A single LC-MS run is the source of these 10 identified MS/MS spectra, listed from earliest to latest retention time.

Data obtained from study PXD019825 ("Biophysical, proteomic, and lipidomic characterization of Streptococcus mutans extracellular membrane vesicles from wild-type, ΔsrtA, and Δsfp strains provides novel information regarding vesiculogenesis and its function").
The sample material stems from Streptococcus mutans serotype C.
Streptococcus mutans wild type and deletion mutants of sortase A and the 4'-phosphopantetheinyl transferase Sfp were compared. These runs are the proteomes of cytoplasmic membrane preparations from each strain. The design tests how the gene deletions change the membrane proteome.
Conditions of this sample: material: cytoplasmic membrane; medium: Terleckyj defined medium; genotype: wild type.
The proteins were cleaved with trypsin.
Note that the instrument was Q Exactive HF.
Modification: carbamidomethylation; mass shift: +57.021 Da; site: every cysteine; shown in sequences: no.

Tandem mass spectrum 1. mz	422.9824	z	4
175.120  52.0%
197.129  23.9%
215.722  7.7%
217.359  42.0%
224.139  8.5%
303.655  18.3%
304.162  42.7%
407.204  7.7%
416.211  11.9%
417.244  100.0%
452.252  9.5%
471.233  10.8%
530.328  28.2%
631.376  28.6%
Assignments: 175.12: y1+, 304.16: y2+, 417.24: y3+, 530.33: y4+, 631.38: y5+, 416.21: b7++, 224.14: b2-H2O+, 452.25: b4-H2O+, 407.20: b7-H2O++, 471.23: b8-H2O++
Likeliest peptide: QLLDSHHQVTIIER, probability 90%
Chemical formula: C73H121N23O23 | Share of listed intensity explained: 77% | Protein match: Trk system potassium uptake protein TrkA (IGS65_000925, A0AAX1K3D4) | Taxon: Streptococcus mutans

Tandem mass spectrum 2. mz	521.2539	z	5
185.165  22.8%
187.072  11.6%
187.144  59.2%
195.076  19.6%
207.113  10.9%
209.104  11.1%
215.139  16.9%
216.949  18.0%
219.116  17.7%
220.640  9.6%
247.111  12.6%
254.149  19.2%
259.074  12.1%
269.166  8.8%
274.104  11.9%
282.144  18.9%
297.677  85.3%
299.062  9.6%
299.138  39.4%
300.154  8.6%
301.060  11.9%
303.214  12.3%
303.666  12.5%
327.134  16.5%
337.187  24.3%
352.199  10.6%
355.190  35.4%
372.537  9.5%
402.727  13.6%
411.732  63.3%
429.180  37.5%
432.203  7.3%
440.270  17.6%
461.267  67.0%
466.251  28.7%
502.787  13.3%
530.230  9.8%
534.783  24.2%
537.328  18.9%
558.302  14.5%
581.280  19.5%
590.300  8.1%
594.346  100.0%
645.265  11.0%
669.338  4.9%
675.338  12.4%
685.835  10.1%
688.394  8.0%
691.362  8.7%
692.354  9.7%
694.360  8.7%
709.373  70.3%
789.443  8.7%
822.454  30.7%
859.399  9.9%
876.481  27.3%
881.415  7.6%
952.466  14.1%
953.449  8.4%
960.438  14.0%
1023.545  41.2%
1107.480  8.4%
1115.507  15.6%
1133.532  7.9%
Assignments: 303.21: y2+, 440.27: y3+, 220.64: y3++, 537.33: y4+, 269.17: y4++, 594.35: y5+, 297.68: y5++, 709.37: y6+, 355.19: y6++, 822.45: y7+, 411.73: y7++, 461.27: y8++, 534.78: y9++, 187.07: b2+, 300.15: b3+, 1133.53: b10+, 691.36: y6-H2O+, 402.73: y7-H2O++, 502.79: y9-CH4SO++, 590.30: y10-NH3++, 282.14: b3-H2O+, 429.18: b4-H2O+, 530.23: b5-H2O+, 881.42: b8-H2O+, 187.14: internal-TI-CO, 209.10: internal-HA, 215.14: internal-TI, 219.12: internal-M[Oxidation]V-CO, 247.11: internal-M[Oxidation]V, 274.10: internal-TGD, 352.20: internal-TIH
Likeliest peptide: EGLM[Oxidation]TTIHAYTGDQM[Oxidation]VLDGPHRK, probability 99%
Chemical formula: C110H176N32O37S2 | Share of listed intensity explained: 62% | Protein match: Glyceraldehyde-3-phosphate dehydrogenase (gapC, Q8DVV3) | Taxon: Streptococcus mutans

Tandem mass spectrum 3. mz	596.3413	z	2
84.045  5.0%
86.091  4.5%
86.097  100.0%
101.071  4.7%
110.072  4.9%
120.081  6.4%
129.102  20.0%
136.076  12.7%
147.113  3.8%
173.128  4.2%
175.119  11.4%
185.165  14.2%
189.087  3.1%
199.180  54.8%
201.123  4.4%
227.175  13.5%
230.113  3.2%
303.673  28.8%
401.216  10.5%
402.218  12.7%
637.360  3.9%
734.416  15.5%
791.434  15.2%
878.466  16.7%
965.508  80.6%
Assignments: 175.12: y1+, 637.36: y5+, 734.42: y6+, 791.43: y7+, 878.47: y8+, 965.51: y9+, 227.18: b2+, 199.18: a2+, 173.13: internal-IS-CO, 201.12: internal-IS, 86.10: immonium L/I, 136.08: immonium Y
Likeliest peptide: LISSGPYSIVR, probability 99%
Chemical formula: C54H90N14O16 | Share of listed intensity explained: 73% | Protein match: Isoprenylcysteine carboxylmethyltransferase family protein (IGS65_006675, A0AAX1K0X8) | Taxon: Streptococcus mutans

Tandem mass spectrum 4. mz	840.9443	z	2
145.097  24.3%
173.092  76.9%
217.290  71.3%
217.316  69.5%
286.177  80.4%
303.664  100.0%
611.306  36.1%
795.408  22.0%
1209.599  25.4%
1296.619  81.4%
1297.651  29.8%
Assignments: 611.31: y5+, 1209.60: y12+, 1296.62: y13+, 173.09: b2+, 286.18: b3+, 145.10: a2+
Likeliest peptide: TAIVSGSGNVAIYATEK, probability 90%
Chemical formula: C73H121N19O26 | Share of listed intensity explained: 53% | Protein match: Glutamate dehydrogenase (gdhA, A0AAX1K488) | Taxon: Streptococcus mutans

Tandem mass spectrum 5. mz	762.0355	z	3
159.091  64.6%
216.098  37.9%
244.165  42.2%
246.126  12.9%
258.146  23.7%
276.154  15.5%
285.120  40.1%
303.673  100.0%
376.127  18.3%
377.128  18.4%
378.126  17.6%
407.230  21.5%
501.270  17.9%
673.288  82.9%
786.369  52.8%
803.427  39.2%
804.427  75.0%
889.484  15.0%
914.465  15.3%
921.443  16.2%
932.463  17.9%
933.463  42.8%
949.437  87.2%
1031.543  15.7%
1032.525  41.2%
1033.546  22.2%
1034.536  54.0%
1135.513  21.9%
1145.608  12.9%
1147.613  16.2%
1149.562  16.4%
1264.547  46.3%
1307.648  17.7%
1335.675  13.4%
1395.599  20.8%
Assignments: 276.15: y2+, 889.48: y8+, 1149.56: y10+, 1335.68: y11+, 673.29: b6+, 786.37: b7+, 949.44: b8+, 1135.51: b9+, 1264.55: b10+, 1395.60: b11+, 258.15: y2-H2O+, 921.44: a8+, 159.09: immonium W
Likeliest peptide: TREGNDLYWEMKESGVIEK, probability 90%
Chemical formula: C99H154N26O34S | Share of listed intensity explained: 41% | Protein match: ATP synthase subunit beta (atpD, P95789) | Taxon: Streptococcus mutans

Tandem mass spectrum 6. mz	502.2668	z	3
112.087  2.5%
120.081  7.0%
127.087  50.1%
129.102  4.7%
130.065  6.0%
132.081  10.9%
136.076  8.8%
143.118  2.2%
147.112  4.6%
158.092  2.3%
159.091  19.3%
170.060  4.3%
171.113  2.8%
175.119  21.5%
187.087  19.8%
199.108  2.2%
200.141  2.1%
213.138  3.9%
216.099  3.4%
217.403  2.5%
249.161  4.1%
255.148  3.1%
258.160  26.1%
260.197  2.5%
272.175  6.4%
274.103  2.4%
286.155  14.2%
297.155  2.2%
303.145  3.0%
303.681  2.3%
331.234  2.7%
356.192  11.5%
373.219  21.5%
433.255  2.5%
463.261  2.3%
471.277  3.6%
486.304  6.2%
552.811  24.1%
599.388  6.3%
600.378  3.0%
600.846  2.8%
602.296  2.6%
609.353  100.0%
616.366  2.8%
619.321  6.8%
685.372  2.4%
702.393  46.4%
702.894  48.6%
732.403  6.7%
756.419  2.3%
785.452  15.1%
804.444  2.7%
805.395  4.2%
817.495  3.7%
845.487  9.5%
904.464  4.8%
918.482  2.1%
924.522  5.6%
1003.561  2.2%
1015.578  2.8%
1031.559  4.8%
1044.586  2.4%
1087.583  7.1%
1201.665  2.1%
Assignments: 147.11: y1+, 260.20: y2+, 331.23: y3+, 616.37: y6+, 804.44: y8+, 216.10: b2+, 129.10: y1-H2O+, 297.16: b3-H2O+
Likeliest peptide: NTVSADLTSDGIALK, probability 90%
Chemical formula: C63H109N17O25 | Share of listed intensity explained: 4%

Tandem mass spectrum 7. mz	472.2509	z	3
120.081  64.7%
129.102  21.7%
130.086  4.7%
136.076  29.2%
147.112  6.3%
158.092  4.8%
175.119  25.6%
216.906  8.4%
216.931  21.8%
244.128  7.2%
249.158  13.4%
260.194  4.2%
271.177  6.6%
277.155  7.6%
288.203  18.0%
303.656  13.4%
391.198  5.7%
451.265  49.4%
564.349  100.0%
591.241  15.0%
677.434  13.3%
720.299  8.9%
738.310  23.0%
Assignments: 175.12: y1+, 288.20: y2+, 451.27: y3+, 564.35: y4+, 677.43: y5+, 244.13: b2+, 591.24: b5+, 738.31: b6+, 158.09: y1-NH3+, 271.18: y2-NH3+, 720.30: b6-H2O+, 249.16: internal-LY-CO, 277.16: internal-LY, 120.08: immonium F, 136.08: immonium Y
Likeliest peptide: KDMESFILYLR, probability 99%
Chemical formula: C65H103N15O18S | Share of listed intensity explained: 82% | Protein match: Tyrosine recombinase XerS (xerS, O69155) | Taxon: Streptococcus mutans

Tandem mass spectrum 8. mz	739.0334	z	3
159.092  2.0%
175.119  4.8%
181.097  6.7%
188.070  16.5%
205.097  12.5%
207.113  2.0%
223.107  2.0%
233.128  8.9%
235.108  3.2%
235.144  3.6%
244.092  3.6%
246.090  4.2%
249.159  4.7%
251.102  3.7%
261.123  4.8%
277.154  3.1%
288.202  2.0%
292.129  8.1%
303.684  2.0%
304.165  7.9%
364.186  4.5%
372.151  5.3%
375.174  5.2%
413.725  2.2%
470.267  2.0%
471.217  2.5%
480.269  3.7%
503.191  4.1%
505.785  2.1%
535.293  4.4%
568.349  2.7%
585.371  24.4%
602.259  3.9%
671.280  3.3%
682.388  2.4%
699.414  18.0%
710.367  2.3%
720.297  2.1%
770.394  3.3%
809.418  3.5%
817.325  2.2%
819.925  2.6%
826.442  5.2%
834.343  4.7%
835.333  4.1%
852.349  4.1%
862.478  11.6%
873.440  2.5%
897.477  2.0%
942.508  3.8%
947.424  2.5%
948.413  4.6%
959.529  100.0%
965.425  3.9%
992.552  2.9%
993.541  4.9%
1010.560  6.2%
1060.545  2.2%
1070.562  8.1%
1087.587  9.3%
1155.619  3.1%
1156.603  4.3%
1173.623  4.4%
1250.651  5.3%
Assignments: 175.12: y1+, 288.20: y2+, 585.37: y5+, 699.41: y6+, 862.48: y7+, 959.53: y8+, 480.27: y8++, 1087.59: y9+, 1250.65: y10+, 246.09: b2+, 503.19: b4+, 602.26: b5+, 852.35: b7+, 568.35: y5-NH3+, 682.39: y6-NH3+, 942.51: y8-NH3+, 1070.56: y9-NH3+, 535.29: y9-H2O++, 671.28: b6-H2O+, 834.34: b7-H2O+, 835.33: b7-NH3+, 947.42: b8-H2O+, 948.41: b8-NH3+, 223.11: internal-SY-CO, 233.13: internal-PY-CO, 244.09: internal-NE, 249.16: internal-YL-CO, 251.10: internal-SY, 261.12: internal-PY, 277.15: internal-YL, 292.13: internal-YQ, 364.19: internal-SYL, 372.15: internal-NEQ, 471.22: internal-NEQV
Likeliest peptide: MNEQVSYLYQPYNPSILR, probability 99%
Chemical formula: C100H151N25O30S | Share of listed intensity explained: 70% | Protein match: Phosphoenolpyruvate-protein phosphotransferase (ptsI, P45595) | Taxon: Streptococcus mutans

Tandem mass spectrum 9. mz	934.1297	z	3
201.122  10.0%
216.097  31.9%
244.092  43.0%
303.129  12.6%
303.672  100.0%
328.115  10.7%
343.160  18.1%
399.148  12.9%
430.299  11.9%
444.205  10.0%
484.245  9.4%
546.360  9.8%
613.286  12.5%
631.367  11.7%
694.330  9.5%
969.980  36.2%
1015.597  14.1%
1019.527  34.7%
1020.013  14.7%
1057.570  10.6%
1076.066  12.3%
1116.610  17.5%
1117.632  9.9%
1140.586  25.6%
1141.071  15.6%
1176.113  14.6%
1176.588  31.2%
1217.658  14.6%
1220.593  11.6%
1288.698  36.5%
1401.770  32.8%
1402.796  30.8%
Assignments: 430.30: y4+, 1015.60: y10+, 969.98: y18++, 1019.53: y19++, 1076.07: y20++, 1140.59: y21++, 1176.11: y22++, 303.13: b3+
Likeliest peptide: TSNFAELVCSNSFRGDSLTNAVGLLK, probability 90%
Chemical formula: C120H194N34O41S | Share of listed intensity explained: 24% | Protein match: Methylenetetrahydrofolate--tRNA-(uracil-5-)-methyltransferase TrmFO (trmFO, P05428) | Taxon: Streptococcus mutans

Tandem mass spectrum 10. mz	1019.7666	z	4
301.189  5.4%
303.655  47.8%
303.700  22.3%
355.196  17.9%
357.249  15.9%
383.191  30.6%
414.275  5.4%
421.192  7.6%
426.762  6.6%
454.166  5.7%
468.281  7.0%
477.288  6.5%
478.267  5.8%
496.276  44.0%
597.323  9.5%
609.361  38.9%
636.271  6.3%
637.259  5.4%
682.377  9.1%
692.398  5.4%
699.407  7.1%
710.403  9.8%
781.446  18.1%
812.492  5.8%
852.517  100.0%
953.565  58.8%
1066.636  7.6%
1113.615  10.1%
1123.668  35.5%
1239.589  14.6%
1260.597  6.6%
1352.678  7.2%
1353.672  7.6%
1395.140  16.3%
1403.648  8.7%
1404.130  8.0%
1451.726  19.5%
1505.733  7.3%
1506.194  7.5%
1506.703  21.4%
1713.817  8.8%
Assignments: 357.25: y3+, 852.52: y8+, 426.76: y8++, 953.57: y9+, 477.29: y9++, 1066.64: y10+, 1123.67: y11+, 1239.59: b13+, 1352.68: b14+, 1451.73: b15+, 1713.82: b17+, 1403.65: b28++, 1505.73: b30++, 468.28: y9-H2O++, 1353.67: y26-H2O++, 454.17: b6-NH3+, 1395.14: b28-NH3++, 383.19: internal-PGDI, 496.28: internal-PGDII, 609.36: internal-PGDIII, 682.38: internal-PKVEDI
Likeliest peptide: GNNGGASLPKVEDIVFDGGFADKTEAESFGITPGDIIIPK, probability 90%
Chemical formula: C182H283N45O61 | Share of listed intensity explained: 66% | Protein match: Glutamyl aminopeptidase (pepA, A0AAX1K2Q9) | Taxon: Streptococcus mutans